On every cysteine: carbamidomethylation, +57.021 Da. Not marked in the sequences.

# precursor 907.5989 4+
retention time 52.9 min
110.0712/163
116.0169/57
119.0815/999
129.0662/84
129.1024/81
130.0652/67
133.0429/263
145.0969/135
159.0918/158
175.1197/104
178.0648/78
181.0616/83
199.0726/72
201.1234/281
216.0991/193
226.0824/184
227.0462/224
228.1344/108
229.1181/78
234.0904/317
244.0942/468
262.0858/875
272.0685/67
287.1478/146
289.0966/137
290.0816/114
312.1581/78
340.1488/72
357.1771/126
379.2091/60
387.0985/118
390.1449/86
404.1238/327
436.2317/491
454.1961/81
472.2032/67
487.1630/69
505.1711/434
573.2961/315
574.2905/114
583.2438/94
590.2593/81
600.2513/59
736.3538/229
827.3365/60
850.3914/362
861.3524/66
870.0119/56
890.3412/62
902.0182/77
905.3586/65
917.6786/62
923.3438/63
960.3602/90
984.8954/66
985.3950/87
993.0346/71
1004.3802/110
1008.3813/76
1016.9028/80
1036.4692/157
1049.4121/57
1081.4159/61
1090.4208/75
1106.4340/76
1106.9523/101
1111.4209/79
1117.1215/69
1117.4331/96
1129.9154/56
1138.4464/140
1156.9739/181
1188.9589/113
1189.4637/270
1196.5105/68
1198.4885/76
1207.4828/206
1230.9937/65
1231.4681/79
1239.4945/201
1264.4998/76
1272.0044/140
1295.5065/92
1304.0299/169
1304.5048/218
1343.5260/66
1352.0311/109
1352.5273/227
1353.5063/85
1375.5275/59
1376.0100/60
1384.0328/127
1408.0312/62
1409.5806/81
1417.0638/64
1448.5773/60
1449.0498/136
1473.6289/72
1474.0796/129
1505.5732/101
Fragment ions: 175.12 y1, 379.21 y3, 436.23 y4, 573.30 y5, 287.15 y5++, 736.35 y6, 850.39 y7, 1036.47 y8, 1196.51 y9, 1343.53 y10, 1016.90 y15++, 1081.42 y16++, 1138.45 y17++, 1188.96 y18++, 1239.49 y19++, 1304.03 y20++, 1384.03 y21++, 1505.57 y23++, 262.09 b2, 390.14 b3, 505.17 b4, 861.35 b7, 1352.53 b11, 984.90 y15-CH4SO++, 1008.38 y15-NH3++, 1129.92 y17-NH3++, 1156.97 y18-CH4SO++, 1230.99 y19-NH3++, 1272.00 y20-CH4SO++, 1295.51 y20-NH3++, 1352.03 y21-CH4SO++, 1375.53 y21-NH3++, 487.16 b4-H2O, 600.25 b5-H2O, 234.09 a2, 201.12 internal DI-CO, 216.10 internal TN, 228.13 internal IN, 229.12 internal DI, 244.09 internal QD, 272.07 internal EC-H2O, 289.10 internal CQ, 290.08 internal EC, 357.18 internal QDI, 404.12 internal CQD, 472.20 internal DINE, 110.07 imm(H), 133.04 imm(C(cam)), 159.09 imm(W), 985.40 y15-CH4SO++ M+1, 1189.46 y18++ M+1
Best hit: TCQDINECETTNECREDEM(+15.99)CWNYHGGFR (0.99)
Modifications: oxidation on M19
Theoretical neutral mass: 3626.3650 Da
Mass error: +0.4 ppm
Bonds covered: 20 of 27
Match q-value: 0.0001
From protein: EGF-containing fibulin-like extracellular matrix protein 1 (EFEMP1, Q12805)
Protein positions: 331-358
Precursor neutral mass: 3626.366 Da

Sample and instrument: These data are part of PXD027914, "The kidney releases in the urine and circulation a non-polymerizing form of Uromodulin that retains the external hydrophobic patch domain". The biological source of the sample is Homo sapiens. Sample details: material: urine; method: Orbitrap Exploris 480, FAIMS 3 compensation voltages, 180 min gradient. Protease used: trypsin. The technique used to fragment the peptides was HCD.